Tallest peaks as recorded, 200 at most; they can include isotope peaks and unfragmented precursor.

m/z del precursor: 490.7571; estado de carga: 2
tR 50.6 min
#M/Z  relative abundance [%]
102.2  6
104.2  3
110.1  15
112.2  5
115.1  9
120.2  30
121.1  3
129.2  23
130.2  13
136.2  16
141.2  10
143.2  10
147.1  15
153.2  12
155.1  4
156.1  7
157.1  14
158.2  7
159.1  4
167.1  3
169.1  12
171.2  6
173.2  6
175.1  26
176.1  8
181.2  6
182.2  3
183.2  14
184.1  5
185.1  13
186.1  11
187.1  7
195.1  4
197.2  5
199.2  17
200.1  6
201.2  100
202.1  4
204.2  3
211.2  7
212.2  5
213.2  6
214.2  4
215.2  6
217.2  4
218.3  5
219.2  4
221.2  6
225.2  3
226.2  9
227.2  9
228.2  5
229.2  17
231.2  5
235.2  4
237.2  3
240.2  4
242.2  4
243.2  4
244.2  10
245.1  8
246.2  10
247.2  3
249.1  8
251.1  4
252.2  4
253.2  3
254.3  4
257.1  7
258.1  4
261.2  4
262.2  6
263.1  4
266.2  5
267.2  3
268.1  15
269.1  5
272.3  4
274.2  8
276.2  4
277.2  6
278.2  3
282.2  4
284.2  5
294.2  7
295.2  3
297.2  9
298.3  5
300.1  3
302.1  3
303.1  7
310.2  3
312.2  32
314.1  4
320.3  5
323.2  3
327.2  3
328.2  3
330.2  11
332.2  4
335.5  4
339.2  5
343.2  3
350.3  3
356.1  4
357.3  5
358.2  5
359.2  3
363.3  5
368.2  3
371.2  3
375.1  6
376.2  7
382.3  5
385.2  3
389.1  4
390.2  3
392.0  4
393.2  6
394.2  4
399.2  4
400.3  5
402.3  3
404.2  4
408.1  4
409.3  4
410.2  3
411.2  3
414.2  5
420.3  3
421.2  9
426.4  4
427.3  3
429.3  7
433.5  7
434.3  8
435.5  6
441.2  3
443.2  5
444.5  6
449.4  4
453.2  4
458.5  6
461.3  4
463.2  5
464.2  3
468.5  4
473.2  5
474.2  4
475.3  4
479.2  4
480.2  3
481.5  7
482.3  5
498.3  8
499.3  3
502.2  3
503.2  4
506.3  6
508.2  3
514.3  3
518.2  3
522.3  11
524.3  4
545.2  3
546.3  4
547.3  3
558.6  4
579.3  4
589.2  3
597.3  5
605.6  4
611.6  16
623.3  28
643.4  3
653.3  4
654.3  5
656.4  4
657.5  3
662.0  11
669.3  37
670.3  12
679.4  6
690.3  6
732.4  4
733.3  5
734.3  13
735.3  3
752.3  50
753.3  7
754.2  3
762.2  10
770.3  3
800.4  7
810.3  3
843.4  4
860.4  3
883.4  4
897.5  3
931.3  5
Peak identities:
175.1  y1
274.2  y2
421.2  y3
522.3  y4
623.3  y5
312.2  y5++
752.3  y6
229.2  b2
358.2  b3
157.1  y1-H2O
734.3  y6-H2O
441.2  b4-H2O
201.2  a2
330.2  a3
120.2  F immonium
753.3  y6 isotope
First choice: DIETTFVR
Reliability: 0.99
Modifications: none; Theoretical neutral mass: 979.4975 Da; Precursor error: +2.2 ppm; Explained intensity: 26%; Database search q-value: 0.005; From protein: Putative virion structural protein 6 (SPN3US_0062, G5DEF5); Position in protein: 224-231; Precursor neutral mass: 979.500 Da; Residues the ladder does not order: D1-I2

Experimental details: The material is from Salmonella phage SPN3US. Sample details: material: cells; medium: M9CA medium with glucose. Enzyme used for proteolysis: trypsin. The experiment used Orbitrap Fusion Lumos as its mass spectrometer. MS2 resolution: low (0.5 m/z tolerance).